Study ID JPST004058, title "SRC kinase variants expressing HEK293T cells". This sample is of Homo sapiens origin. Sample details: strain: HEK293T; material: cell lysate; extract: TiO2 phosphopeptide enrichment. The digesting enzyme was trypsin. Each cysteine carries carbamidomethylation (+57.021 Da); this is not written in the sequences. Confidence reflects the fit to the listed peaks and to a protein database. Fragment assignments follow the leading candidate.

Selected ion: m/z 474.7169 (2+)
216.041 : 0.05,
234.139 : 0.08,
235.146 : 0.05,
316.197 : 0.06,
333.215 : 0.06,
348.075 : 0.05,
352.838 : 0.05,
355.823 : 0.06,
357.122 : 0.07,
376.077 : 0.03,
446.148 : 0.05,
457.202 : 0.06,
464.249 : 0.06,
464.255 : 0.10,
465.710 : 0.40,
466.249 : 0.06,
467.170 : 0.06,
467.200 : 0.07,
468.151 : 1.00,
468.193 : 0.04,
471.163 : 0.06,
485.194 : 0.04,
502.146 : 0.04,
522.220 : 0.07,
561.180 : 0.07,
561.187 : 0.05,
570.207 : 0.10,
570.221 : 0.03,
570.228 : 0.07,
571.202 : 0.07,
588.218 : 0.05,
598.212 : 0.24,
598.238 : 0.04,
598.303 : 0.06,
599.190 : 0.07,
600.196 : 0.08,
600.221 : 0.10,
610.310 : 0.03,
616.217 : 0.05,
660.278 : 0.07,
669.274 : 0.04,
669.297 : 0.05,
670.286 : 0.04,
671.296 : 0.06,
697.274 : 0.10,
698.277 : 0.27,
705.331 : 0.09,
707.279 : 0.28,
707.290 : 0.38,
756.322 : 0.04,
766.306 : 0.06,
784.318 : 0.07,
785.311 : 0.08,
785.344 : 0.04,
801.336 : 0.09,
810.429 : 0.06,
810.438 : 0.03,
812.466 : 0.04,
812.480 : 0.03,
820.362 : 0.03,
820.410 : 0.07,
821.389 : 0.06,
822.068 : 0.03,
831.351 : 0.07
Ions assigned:
| m/z | ion |
|---|---|
| 333.22 | y3 |
| 464.26 | y4 |
| 707.28 | y5 |
| 820.36 | y6 |
| 616.22 | b4 |
| 467.17 | b3-18 |
| 468.15 | b3-17 |
| 598.21 | b4-18 |
| 599.19 | b4-17 |
| 697.27 | b5-18 |
| 784.32 | b6-18 |
| 465.71 | parent-18(2+) |
| 357.12 | internal LY[Phospho] |
| 216.04 | immonium Y(ph) |
Sequences that fit:
- QLY[Phospho]MVSK - near certain
Explained intensity: 43%
Backbone bonds with an ion: 4 of 6
Protein match: RNA cytosine C(5)-methyltransferase NSUN2 (NSUN2, Q08J23)
Taxon: Homo sapiens
Observed mass: 947.419 Da